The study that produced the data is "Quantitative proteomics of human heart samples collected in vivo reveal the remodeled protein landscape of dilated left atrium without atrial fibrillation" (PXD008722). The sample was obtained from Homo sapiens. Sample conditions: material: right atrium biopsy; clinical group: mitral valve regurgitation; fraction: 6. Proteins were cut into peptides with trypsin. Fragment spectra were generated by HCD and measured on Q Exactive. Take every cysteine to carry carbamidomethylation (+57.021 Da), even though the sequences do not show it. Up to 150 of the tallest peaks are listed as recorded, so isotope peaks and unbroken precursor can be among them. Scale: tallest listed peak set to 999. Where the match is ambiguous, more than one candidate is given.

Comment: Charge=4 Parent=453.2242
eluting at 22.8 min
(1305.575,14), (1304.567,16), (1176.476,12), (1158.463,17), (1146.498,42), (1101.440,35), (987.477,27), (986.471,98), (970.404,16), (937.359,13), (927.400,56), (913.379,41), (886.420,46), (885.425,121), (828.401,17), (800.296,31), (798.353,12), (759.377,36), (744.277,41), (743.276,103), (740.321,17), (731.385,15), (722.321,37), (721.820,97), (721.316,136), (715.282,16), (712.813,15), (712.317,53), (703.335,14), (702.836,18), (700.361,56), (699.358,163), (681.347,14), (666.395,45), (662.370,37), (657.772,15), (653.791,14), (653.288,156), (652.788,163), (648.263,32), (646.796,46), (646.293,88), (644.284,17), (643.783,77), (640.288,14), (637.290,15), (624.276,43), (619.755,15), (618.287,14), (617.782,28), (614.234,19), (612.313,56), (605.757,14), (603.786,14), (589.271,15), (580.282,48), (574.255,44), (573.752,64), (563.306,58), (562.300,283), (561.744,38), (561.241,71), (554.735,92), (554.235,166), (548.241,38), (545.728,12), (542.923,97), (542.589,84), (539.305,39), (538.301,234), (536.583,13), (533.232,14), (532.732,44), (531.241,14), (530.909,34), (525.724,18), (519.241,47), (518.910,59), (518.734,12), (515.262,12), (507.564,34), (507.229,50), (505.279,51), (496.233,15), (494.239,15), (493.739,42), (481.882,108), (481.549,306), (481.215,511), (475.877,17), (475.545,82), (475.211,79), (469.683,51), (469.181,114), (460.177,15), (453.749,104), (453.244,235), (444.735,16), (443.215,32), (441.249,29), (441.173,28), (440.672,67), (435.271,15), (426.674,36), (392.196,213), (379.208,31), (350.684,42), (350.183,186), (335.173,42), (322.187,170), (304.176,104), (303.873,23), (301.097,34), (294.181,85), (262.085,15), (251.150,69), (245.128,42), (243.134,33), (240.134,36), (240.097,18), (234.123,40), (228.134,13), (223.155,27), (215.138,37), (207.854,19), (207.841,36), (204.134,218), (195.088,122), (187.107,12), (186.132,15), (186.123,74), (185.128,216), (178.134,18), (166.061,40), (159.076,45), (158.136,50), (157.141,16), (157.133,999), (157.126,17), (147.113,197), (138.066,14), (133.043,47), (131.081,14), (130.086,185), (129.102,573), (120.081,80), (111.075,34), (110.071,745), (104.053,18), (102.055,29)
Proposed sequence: ALALHGTCTGEHGIGMGK
Confidence: 99%
Mods: only the fixed ones; Calculated mass: 1808.8662 Da; Precursor mass error: +0.8 ppm; Intensity explained: 69%; Cleavages seen: 17 of 17; Stretches of unproven order: none
Ions assigned:
y1 147.113
y2 204.134
y3 335.173
y4 392.196
y5 505.279
y6 562.300
y7 699.358
y7 2+ 350.183
y8 828.401
y9 885.425
y9 2+ 443.215
y10 986.471
y10 2+ 493.739
y11 1146.498
y11 2+ 573.752
y12 2+ 624.276
y13 1304.567
y13 2+ 652.788
y14 2+ 721.316
y14 3+ 481.215
y15 3+ 518.910
y16 3+ 542.589
y17 3+ 580.282
b2 185.128
y1-H2O 129.102
y1-NH3 130.086
y2-H2O 186.123
y2-NH3 187.107
y13-H2O 2+ 643.783
y14-H2O 2+ 712.317
a2 157.133
GT-CO internal 131.081
GT internal 159.076
HG internal 195.088
LH-CO internal 223.155
GIG internal 228.134
LH internal 251.150
TC internal 262.085
ALH internal 322.187
ALHG internal 379.208
LALH internal 435.271
E immonium 102.055
M immonium 104.053
H immonium 110.071
C(cam) immonium 133.043
H immonium 13C 111.075
a2 13C 158.136
b2 13C 186.132
y7 2+ 13C 350.684
y14 3+ 13C 481.549
y14 3+ 13C2 481.882
y10 2+ 13C 494.239
y15 3+ 13C 519.241
y16 3+ 13C 542.923
y6 13C 563.306
y11 2+ 13C 574.255
y13-H2O 2+ 13C 644.284
y13 2+ 13C 653.288
y13 2+ 13C2 653.791
y7 13C 700.361
y14-H2O 2+ 13C 712.813
y14 2+ 13C 721.820
y14 2+ 13C2 722.321
y9 13C 886.420
y10 13C 987.477
y13 13C 1305.575